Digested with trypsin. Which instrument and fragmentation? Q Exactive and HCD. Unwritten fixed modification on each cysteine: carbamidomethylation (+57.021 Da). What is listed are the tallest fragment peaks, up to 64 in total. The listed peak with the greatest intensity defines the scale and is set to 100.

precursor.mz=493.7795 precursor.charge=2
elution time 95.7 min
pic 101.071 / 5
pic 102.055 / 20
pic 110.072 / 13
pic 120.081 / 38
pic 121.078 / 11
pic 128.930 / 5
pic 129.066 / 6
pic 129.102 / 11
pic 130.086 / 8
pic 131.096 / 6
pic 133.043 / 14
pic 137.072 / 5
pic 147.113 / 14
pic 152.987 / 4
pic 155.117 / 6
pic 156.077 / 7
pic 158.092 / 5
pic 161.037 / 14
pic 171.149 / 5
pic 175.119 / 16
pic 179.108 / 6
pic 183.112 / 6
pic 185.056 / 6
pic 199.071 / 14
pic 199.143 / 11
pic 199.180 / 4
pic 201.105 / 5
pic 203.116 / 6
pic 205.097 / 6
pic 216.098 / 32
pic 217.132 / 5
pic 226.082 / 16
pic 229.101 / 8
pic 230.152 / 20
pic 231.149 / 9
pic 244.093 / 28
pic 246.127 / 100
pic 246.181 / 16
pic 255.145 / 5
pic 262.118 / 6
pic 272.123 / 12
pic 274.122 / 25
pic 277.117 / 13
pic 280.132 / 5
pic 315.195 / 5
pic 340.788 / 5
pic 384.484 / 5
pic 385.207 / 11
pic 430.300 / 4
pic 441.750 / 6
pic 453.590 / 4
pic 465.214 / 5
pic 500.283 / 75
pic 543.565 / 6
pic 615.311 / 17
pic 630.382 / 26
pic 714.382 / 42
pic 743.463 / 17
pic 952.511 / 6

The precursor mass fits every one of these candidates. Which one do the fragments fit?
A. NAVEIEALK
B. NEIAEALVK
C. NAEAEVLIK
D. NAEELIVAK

NEIAEALVK (B).

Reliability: 0.98
Peak identities: immonium E (102.055) | y1-H2O+ (129.102) | y1-NH3+ (130.086) | y1+ (147.113) | a2+ (216.098) | b2-H2O+ (226.082) | b2+ (244.093) | y2+ (246.181) | y4+ (430.300) | y6+ (630.382) | y7+ (743.463)